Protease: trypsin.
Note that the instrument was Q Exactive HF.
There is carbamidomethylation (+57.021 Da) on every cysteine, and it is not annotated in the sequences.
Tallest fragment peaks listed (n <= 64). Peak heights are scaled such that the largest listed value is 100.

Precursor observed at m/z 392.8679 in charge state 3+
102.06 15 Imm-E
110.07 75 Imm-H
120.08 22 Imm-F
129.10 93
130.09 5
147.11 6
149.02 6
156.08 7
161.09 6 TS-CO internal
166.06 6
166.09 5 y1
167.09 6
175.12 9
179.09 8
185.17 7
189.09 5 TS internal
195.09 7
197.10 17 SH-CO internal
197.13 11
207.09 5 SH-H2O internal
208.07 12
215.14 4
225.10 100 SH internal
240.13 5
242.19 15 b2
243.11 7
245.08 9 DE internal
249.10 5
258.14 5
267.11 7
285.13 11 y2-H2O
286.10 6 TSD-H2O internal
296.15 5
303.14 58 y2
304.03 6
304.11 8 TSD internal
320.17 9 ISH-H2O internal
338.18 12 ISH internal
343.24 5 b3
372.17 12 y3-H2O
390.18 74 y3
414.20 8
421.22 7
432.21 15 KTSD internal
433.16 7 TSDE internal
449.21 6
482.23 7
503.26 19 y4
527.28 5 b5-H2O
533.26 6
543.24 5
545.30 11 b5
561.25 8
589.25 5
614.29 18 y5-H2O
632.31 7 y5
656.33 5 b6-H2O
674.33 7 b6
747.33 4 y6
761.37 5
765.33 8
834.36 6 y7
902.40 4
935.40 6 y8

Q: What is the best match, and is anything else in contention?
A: LKTSDEISHF
Confidence in the match: 0.99

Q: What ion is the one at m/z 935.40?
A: The peak at m/z 935.40 is y8: the last 8 residues (TSDEISHF), charge 1+.